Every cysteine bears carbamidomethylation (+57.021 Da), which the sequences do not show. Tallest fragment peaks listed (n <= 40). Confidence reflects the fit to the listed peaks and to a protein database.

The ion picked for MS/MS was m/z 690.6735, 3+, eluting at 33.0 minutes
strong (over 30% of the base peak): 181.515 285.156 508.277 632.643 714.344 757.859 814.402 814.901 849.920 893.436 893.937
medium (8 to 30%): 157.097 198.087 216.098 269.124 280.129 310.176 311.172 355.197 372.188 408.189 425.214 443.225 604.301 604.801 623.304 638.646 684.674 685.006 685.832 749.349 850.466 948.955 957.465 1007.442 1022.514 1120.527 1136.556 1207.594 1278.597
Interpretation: GVQSAISGYANGDVKDPTYK (high)
Mods: none
Elemental formula: C90H140N24O32
Theoretical neutral mass: 2069.0065 Da
Mass error: -3.8 ppm
Protein's organism: Chlamydomonas reinhardtii
Measured neutral mass: 2068.999 Da
Order not shown by the fragments: G1-V2, G12-D13, V14-K15, P17-T18, Y19-K20
Ion assignments:
y2 +YK 310.176
y4 +PT 508.277
y5 +D 623.304
y7 +VK 850.466
y9 +GD 1022.514
y10 +N 1136.556
y11 +A 1207.594
y11^2 604.301
y12^2 +Y 685.832
y13^2 +G 714.344
y14^2 +S 757.859
y15^2 +I 814.402
y16^2 +A 849.920
y17^2 +S 893.436
y18^2 +Q 957.465
y18^3 638.646
b2 +GV 157.097
b3 +Q 285.156
b4 +S 372.188
b5 +A 443.225
y14-17^2 749.349
y18-17^2 948.955
b5-18 425.214
prec-18^3 684.674
prec-17^3 685.006
int QS-18 198.087
int QS 216.098
y11^2 13C 604.801
y15^2 13C 814.901
y17^2 13C 893.937

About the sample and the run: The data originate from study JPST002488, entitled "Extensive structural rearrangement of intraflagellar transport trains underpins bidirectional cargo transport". The sample was sourced from Chlamydomonas reinhardtii. Sample conditions: strain: CC-4422 (dhc1b-3, mt+); genotype: dhc1b-3 temperature-sensitive dynein-2 heavy chain mutant; material: cilia; treatment: 34 °C for 10 hours, in situ DSSO cross-linking; medium: Tris-acetate-phosphate (TAP); extract: DSSO cross-linked peptides, size exclusion chromatography fraction; fraction: SEC C4. Proteolysis: trypsin. Instrument: Orbitrap Eclipse.